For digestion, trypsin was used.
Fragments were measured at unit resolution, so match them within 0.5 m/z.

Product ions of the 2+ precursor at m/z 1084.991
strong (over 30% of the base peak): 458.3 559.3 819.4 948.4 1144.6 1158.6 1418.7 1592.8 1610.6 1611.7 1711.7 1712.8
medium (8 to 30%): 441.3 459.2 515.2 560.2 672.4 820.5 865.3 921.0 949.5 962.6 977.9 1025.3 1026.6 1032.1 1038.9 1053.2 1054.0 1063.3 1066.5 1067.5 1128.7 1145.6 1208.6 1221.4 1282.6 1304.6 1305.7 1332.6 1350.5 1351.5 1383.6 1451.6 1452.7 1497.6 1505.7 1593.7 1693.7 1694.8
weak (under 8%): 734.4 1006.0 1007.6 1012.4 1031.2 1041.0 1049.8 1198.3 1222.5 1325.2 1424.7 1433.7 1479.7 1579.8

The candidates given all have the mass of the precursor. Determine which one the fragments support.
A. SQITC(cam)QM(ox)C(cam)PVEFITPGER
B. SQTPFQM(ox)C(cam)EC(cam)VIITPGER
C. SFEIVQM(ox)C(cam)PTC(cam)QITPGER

A, peptide SQITC(cam)QM(ox)C(cam)PVEFITPGER. Matches (b and y ions) = 18 for A, 7 for B and 8 for C.

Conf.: 99%
Peaks accounted for: y4 at 458.3 | y5 at 559.3 | y6 at 672.4 | y7 at 819.4 | y8 at 948.4 | y10 at 1144.6 | y11 at 1304.6 | y12 at 1451.6 | y13 at 1579.8 | y15^2 at 921.0 | y16^2 at 977.9 | b7 at 865.3 | b8 at 1025.3 | b10 at 1221.4 | b11 at 1350.5 | b12 at 1497.6 | b13 at 1610.6 | b14 at 1711.7 | y9-H2O^2 at 515.2 | y12-H2O at 1433.7 | b12-H2O at 1479.7 | b14-H2O at 1693.7 | y4+i at 459.2 | y5+i at 560.2 | y7+i at 820.5 | y8+i at 949.5 | y10+i at 1145.6 | b10+i at 1222.5 | y11+i at 1305.7 | b11+i at 1351.5 | b13+i at 1611.7 | b14-H2O+i at 1694.8 | b14+i at 1712.8